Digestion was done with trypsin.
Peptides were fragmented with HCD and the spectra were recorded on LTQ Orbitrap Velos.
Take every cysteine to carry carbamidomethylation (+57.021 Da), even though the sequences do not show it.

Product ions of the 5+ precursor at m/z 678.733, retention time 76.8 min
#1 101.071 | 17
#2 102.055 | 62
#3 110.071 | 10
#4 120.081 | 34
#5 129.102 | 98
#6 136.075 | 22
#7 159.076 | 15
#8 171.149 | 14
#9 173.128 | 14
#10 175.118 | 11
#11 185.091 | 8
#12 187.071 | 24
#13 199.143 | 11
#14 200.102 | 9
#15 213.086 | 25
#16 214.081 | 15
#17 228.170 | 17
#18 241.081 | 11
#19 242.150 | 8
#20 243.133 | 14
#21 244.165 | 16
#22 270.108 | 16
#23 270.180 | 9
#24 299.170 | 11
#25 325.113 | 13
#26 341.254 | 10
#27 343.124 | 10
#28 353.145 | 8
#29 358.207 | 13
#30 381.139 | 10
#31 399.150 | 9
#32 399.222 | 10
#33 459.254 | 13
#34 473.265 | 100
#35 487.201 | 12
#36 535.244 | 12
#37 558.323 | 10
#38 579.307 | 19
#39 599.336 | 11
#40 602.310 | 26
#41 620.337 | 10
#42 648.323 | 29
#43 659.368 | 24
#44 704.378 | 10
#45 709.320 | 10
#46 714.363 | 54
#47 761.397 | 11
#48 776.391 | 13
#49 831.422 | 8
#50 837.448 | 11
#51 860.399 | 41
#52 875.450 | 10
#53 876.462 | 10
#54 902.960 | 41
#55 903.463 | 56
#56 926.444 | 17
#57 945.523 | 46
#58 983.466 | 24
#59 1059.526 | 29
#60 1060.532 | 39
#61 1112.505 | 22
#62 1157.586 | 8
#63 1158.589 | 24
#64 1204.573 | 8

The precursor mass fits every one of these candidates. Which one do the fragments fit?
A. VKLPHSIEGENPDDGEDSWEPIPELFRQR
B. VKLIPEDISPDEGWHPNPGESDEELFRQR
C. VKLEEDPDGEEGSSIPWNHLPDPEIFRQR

Answer: C
b and y ions that find a matching peak: 5 for A, 3 for B and 15 for C.

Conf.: 99%
Matched peaks: 101.071 imm Q; 102.055 imm E; 110.071 imm H; 120.081 imm F; 175.118 y1; 228.170 b2; 270.108 PDG internal; 341.254 b3; 399.150 PDGE internal; 473.265 y7^2; 487.201 LEED internal; 579.307 y9^2; 599.336 b5; 602.310 y14^3; 648.323 PWNHL internal; 704.378 y11^2; 714.363 b6; 761.397 y12^2; 902.960 y14^2; 903.463 y14^2 isotope; 926.444 b8; 945.523 y7; 983.466 b9; 1112.505 b10